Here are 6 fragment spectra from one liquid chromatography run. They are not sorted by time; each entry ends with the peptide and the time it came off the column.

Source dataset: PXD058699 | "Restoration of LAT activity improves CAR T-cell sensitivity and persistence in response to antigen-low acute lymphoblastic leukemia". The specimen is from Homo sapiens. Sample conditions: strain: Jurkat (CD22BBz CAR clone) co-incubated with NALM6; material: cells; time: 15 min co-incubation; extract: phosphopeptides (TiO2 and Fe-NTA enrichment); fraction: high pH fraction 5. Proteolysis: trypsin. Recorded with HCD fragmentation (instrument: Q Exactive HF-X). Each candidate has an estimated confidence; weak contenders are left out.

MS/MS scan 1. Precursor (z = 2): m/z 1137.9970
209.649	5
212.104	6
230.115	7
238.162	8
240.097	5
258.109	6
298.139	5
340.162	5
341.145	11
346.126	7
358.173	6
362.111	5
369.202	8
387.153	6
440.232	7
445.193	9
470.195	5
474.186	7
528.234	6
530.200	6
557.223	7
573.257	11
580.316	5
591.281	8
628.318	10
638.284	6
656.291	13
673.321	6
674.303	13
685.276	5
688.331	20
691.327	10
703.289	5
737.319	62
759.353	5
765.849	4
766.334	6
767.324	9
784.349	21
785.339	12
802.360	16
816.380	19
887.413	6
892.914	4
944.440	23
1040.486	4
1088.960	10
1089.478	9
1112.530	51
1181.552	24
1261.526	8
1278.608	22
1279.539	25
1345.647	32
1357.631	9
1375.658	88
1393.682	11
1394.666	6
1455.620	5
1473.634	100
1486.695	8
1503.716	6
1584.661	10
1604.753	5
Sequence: VSEEQTQPPS(+79.97)PAGAGMSTAMGR(+6.02), 99%
Annotation:
209.649	5	n/a
212.104	6	int. QT-H2O
230.115	7	int. QT
238.162	8	y2
240.097	5	int. EQ-H2O
258.109	6	int. EQ
298.139	5	b3-H2O
340.162	5	int. QTQ-H2O
341.145	11	n/a
346.126	7	int. SEE
358.173	6	int. QTQ
362.111	5	int. PPS(+79.97)
369.202	8	y3
387.153	6	int. EEQ
440.232	7	y4
445.193	9	b4
470.195	5	n/a
474.186	7	int. SEEQ
528.234	6	n/a
530.200	6	int. PPS(+79.97)PA
557.223	7	n/a
573.257	11	b5
580.316	5	n/a
591.281	8	y13-H3PO4^2
628.318	10	y6
638.284	6	n/a
656.291	13	b6-H2O
673.321	6	n/a
674.303	13	b6
685.276	5	n/a
688.331	20	y15-H3PO4^2
691.327	10	n/a
703.289	5	n/a
737.319	62	y15^2
759.353	5	y7
765.849	4	n/a
766.334	6	n/a
767.324	9	n/a
784.349	21	b7-H2O
785.339	12	b7-NH3
802.360	16	b7
816.380	19	y8
887.413	6	y9
892.914	4	n/a
944.440	23	y10
1040.486	4	n/a
1088.960	10	n/a
1089.478	9	n/a
1112.530	51	y12
1181.552	24	y13-H3PO4
1261.526	8	y13-H2O
1278.608	22	y14-H3PO4
1279.539	25	y13
1345.647	32	n/a
1357.631	9	n/a
1375.658	88	y15-H3PO4
1393.682	11	n/a
1394.666	6	n/a
1455.620	5	y15-H2O
1473.634	100	y15
1486.695	8	n/a
1503.716	6	y16-H3PO4
1584.661	10	y16-NH3
1604.753	5	y17-H3PO4
Eluted at 63.7 min

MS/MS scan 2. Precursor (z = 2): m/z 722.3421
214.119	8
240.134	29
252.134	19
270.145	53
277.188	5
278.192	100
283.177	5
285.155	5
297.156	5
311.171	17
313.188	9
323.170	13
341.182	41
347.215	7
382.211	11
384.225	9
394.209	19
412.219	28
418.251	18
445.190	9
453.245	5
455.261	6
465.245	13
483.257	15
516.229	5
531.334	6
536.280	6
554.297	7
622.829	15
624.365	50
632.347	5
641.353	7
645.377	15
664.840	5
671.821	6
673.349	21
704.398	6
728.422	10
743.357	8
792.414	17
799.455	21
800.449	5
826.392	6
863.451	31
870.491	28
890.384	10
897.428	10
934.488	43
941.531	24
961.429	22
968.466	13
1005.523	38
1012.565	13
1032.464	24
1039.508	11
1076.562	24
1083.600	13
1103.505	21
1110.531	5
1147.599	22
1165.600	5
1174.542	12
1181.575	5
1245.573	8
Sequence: TPAAAAAM(+15.99)NLAS(+79.97)PR(+6.02), 99%
Annotation:
214.119	8	int. AAA
240.134	29	int. PAA
252.134	19	b3-H2O
270.145	53	b3
277.188	5	n/a
278.192	100	y2
283.177	5	n/a
285.155	5	int. AAAA
297.156	5	n/a
311.171	17	int. PAAA
313.188	9	a4
323.170	13	b4-H2O
341.182	41	b4
347.215	7	y3-H3PO4
382.211	11	int. PAAAA
384.225	9	a5
394.209	19	b5-H2O
412.219	28	b5
418.251	18	y4-H3PO4
445.190	9	y3
453.245	5	int. PAAAAA
455.261	6	a6
465.245	13	b6-H2O
483.257	15	b6
516.229	5	y4
531.334	6	y5-H3PO4
536.280	6	b7-H2O
554.297	7	b7
622.829	15	y13-H3PO4^2
624.365	50	n/a
632.347	5	n/a
641.353	7	n/a
645.377	15	y6-H3PO4
664.840	5	n/a
671.821	6	y13^2
673.349	21	parent-H3PO4^2
704.398	6	n/a
728.422	10	n/a
743.357	8	y6
792.414	17	y7-H3PO4
799.455	21	n/a
800.449	5	n/a
826.392	6	y7-CH4SO
863.451	31	y8-H3PO4
870.491	28	n/a
890.384	10	y7
897.428	10	y8-CH4SO
934.488	43	y9-H3PO4
941.531	24	n/a
961.429	22	y8
968.466	13	y9-CH4SO
1005.523	38	y10-H3PO4
1012.565	13	n/a
1032.464	24	y9
1039.508	11	y10-CH4SO
1076.562	24	y11-H3PO4
1083.600	13	n/a
1103.505	21	y10
1110.531	5	n/a
1147.599	22	y12-H3PO4
1165.600	5	n/a
1174.542	12	y11
1181.575	5	y12-CH4SO
1245.573	8	y12
Eluted at 46.8 min

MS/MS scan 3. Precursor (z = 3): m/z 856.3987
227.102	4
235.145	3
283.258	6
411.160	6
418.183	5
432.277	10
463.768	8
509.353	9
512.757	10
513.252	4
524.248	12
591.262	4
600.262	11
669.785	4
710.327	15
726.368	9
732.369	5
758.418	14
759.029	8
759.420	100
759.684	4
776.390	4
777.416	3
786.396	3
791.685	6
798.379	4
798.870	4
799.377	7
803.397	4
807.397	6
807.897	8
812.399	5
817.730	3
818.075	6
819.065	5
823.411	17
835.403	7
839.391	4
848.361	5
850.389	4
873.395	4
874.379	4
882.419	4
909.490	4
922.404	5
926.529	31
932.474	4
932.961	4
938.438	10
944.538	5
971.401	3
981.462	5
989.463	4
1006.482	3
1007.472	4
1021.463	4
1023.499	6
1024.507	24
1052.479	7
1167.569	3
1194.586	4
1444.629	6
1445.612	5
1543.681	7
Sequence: HGTDLWIDNM(+15.99)SSAVPNHS(+79.97)PEK(+4.03)K(+4.03), 99%
Annotation:
227.102	4	n/a
235.145	3	n/a
283.258	6	y2
411.160	6	b4
418.183	5	n/a
432.277	10	n/a
463.768	8	y8-H3PO4^2
509.353	9	y4
512.757	10	y8^2
513.252	4	n/a
524.248	12	b5
591.262	4	b10-H2O^2
600.262	11	b10^2
669.785	4	n/a
710.327	15	b6
726.368	9	n/a
732.369	5	n/a
758.418	14	n/a
759.029	8	n/a
759.420	100	n/a
759.684	4	n/a
776.390	4	n/a
777.416	3	n/a
786.396	3	n/a
791.685	6	n/a
798.379	4	n/a
798.870	4	n/a
799.377	7	n/a
803.397	4	n/a
807.397	6	n/a
807.897	8	n/a
812.399	5	n/a
817.730	3	n/a
818.075	6	n/a
819.065	5	n/a
823.411	17	b7
835.403	7	n/a
839.391	4	n/a
848.361	5	n/a
850.389	4	parent-H2O^3
873.395	4	n/a
874.379	4	n/a
882.419	4	n/a
909.490	4	n/a
922.404	5	n/a
926.529	31	y8-H3PO4
932.474	4	n/a
932.961	4	n/a
938.438	10	b8
944.538	5	n/a
971.401	3	n/a
981.462	5	n/a
989.463	4	n/a
1006.482	3	n/a
1007.472	4	y8-NH3
1021.463	4	n/a
1023.499	6	n/a
1024.507	24	y8
1052.479	7	b9
1167.569	3	n/a
1194.586	4	n/a
1444.629	6	b13
1445.612	5	n/a
1543.681	7	b14
Eluted at 68.4 min

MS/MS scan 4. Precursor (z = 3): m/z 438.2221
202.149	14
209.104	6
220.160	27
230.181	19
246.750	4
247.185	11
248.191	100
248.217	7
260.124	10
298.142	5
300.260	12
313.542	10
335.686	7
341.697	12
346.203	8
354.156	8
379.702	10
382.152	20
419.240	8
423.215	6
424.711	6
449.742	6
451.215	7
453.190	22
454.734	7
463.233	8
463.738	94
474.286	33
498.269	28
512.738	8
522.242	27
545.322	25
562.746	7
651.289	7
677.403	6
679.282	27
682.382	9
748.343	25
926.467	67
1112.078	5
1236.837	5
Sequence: SK(+4.03)PS(+79.97)FHAPEPK(+4.03), 98%
Annotation:
202.149	14	b2-H2O
209.104	6	n/a
220.160	27	b2
230.181	19	y2-H2O
246.750	4	n/a
247.185	11	n/a
248.191	100	y2
248.217	7	n/a
260.124	10	n/a
298.142	5	int. APE
300.260	12	n/a
313.542	10	n/a
335.686	7	b6-H3PO4^2
341.697	12	y6^2
346.203	8	n/a
354.156	8	n/a
379.702	10	n/a
382.152	20	n/a
419.240	8	n/a
423.215	6	n/a
424.711	6	n/a
449.742	6	y8-H3PO4^2
451.215	7	n/a
453.190	22	n/a
454.734	7	n/a
463.233	8	n/a
463.738	94	n/a
474.286	33	y4
498.269	28	y9-H3PO4^2
512.738	8	n/a
522.242	27	n/a
545.322	25	y5
562.746	7	n/a
651.289	7	n/a
677.403	6	n/a
679.282	27	n/a
682.382	9	y6
748.343	25	n/a
926.467	67	n/a
1112.078	5	n/a
1236.837	5	n/a
Eluted at 27.0 min

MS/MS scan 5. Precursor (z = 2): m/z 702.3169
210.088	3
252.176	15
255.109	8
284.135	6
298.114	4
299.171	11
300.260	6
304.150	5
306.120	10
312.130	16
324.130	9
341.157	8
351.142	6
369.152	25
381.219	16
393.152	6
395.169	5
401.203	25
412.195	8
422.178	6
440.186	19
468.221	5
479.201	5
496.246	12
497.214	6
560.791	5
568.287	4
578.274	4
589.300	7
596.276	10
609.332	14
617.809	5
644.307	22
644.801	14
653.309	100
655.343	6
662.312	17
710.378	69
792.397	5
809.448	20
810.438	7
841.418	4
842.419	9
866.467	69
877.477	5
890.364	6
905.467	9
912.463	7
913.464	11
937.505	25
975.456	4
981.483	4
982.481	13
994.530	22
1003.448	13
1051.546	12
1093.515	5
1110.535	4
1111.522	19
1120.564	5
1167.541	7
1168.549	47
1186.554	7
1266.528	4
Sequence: AGGS(+79.97)GGAGVTLDEAR(+6.02), 99%
Annotation:
210.088	3	n/a
252.176	15	y2
255.109	8	b4-H3PO4
284.135	6	n/a
298.114	4	n/a
299.171	11	n/a
300.260	6	n/a
304.150	5	n/a
306.120	10	n/a
312.130	16	b5-H3PO4
324.130	9	n/a
341.157	8	n/a
351.142	6	n/a
369.152	25	b6-H3PO4
381.219	16	y3
393.152	6	n/a
395.169	5	n/a
401.203	25	n/a
412.195	8	n/a
422.178	6	n/a
440.186	19	b7-H3PO4
468.221	5	n/a
479.201	5	n/a
496.246	12	y4
497.214	6	b8-H3PO4
560.791	5	y12-H3PO4^2
568.287	4	n/a
578.274	4	n/a
589.300	7	y13-H3PO4^2
596.276	10	b9-H3PO4
609.332	14	y5
617.809	5	y14-H3PO4^2
644.307	22	n/a
644.801	14	n/a
653.309	100	n/a
655.343	6	n/a
662.312	17	n/a
710.378	69	y6
792.397	5	n/a
809.448	20	y7
810.438	7	n/a
841.418	4	n/a
842.419	9	n/a
866.467	69	y8
877.477	5	n/a
890.364	6	n/a
905.467	9	n/a
912.463	7	n/a
913.464	11	n/a
937.505	25	y9
975.456	4	n/a
981.483	4	n/a
982.481	13	n/a
994.530	22	y10
1003.448	13	n/a
1051.546	12	y11
1093.515	5	n/a
1110.535	4	n/a
1111.522	19	n/a
1120.564	5	y12-H3PO4
1167.541	7	n/a
1168.549	47	n/a
1186.554	7	n/a
1266.528	4	n/a
Eluted at 44.9 min

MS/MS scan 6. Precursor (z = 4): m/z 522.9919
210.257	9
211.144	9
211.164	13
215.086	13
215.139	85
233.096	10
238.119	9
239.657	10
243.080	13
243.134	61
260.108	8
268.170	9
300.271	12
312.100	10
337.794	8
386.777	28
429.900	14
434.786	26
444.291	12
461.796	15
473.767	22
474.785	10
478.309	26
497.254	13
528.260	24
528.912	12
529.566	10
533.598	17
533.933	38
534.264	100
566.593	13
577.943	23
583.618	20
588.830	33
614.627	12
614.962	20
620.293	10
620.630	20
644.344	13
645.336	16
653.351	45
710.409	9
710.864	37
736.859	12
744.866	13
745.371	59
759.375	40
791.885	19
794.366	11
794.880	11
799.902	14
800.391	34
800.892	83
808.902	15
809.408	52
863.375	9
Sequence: LEMQS(+79.97)DEEC(+57.02)DR(+6.02)K(+4.03)PLSR(+6.02), 99%
Annotation:
210.257	9	n/a
211.144	9	n/a
211.164	13	n/a
215.086	13	n/a
215.139	85	a2
233.096	10	n/a
238.119	9	n/a
239.657	10	y4^2
243.080	13	n/a
243.134	61	b2
260.108	8	n/a
268.170	9	y2
300.271	12	n/a
312.100	10	n/a
337.794	8	n/a
386.777	28	y6^2
429.900	14	n/a
434.786	26	n/a
444.291	12	y7^2
461.796	15	n/a
473.767	22	n/a
474.785	10	n/a
478.309	26	y4
497.254	13	n/a
528.260	24	n/a
528.912	12	n/a
529.566	10	n/a
533.598	17	n/a
533.933	38	n/a
534.264	100	n/a
566.593	13	n/a
577.943	23	n/a
583.618	20	n/a
588.830	33	y9^2
614.627	12	n/a
614.962	20	n/a
620.293	10	n/a
620.630	20	n/a
644.344	13	y10-H2O^2
645.336	16	n/a
653.351	45	y10^2
710.409	9	n/a
710.864	37	y11^2
736.859	12	n/a
744.866	13	n/a
745.371	59	y12-H3PO4^2
759.375	40	n/a
791.885	19	n/a
794.366	11	y12^2
794.880	11	n/a
799.902	14	n/a
800.391	34	n/a
800.892	83	n/a
808.902	15	n/a
809.408	52	y13-H3PO4^2
863.375	9	n/a
Eluted at 36.0 min